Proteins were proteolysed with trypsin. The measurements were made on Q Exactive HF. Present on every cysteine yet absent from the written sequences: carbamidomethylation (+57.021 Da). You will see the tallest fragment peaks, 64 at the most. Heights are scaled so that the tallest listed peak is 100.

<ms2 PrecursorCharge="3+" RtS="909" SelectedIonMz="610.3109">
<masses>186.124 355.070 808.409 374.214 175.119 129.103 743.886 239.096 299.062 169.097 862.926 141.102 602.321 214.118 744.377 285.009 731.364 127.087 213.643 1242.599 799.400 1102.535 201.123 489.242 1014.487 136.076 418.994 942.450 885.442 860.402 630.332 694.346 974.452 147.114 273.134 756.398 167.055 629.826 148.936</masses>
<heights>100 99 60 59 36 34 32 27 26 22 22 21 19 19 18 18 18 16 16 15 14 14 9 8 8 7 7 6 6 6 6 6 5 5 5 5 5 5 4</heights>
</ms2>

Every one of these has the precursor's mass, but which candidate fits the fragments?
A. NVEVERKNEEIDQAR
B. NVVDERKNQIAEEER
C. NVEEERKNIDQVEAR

Final answer: A, NVEVERKNEEIDQAR. b and y ions with a match: 13 for A, 3 for B and 6 for C.

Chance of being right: 99%
Fragment assignments:
y1 175.119
a2 186.124
b2 214.118
y3 374.214
y4 489.242
y5 602.321
y10++ 629.826
y10++ iso1 630.332
y11++ 694.346
y6 731.364
y12++ 743.886
y13-H2O++ 799.400
y13++ 808.409
y7 860.402
y8 974.452
y9 1102.535